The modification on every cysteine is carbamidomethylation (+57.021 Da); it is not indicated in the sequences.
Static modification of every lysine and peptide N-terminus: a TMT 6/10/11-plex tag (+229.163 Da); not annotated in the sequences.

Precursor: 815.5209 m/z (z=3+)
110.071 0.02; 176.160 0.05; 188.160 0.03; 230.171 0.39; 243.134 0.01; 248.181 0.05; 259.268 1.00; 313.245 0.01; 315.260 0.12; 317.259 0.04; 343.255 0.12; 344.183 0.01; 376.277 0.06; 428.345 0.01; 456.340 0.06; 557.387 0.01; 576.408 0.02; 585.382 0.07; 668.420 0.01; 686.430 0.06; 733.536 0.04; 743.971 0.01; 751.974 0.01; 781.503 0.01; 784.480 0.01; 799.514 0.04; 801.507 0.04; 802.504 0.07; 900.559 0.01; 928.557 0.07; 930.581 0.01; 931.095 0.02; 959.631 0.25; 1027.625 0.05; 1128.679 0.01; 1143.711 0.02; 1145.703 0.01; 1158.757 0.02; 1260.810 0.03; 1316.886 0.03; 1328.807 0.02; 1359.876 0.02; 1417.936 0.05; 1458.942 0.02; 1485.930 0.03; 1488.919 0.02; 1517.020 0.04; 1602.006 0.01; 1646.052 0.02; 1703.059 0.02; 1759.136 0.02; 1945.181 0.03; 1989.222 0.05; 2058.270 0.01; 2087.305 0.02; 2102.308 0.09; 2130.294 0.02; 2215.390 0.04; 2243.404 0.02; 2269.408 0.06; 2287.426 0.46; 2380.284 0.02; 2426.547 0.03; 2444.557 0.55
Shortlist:
1. IIETLEVTKPEKK | secure
Modifications: only the fixed ones
Calculated mass: 2443.5437 Da
Matched intensity: 49%
Backbone bonds with an ion: 11 of 12
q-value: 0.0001
Protein match: Uncharacterized protein YkzE (ykzE, O31659)
Location: 38-50
Marked peaks:
- 376.277: y1 +K
- 733.536: y2 +K
- 959.631: y4 +PE
- 1316.886: y5 +K
- 1417.936: y6 +T
- 1646.052: y8 +EV
- 1759.136: y9 +L
- 1989.222: y11 +ET
- 2102.308: y12 +I
- 343.255: b1 +I
- 456.340: b2 +I
- 585.382: b3 +E
- 686.430: b4 +T
- 799.514: b5 +L
- 928.557: b6 +E
- 1027.625: b7 +V
- 1128.679: b8 +T
- 1485.930: b9 +K
- 668.420: b4-H2O
- 781.503: b5-H2O
- 315.260: a1
- 428.345: a2
- 557.387: a3
- 900.559: a6
- 2444.557: precursor
- 344.183: int. IET
- 230.171: intact tag

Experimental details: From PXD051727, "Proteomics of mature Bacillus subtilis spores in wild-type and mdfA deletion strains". Sample source (organism): Bacillus subtilis PY79. Protein digestion was performed with trypsin. Instrument = Orbitrap Fusion.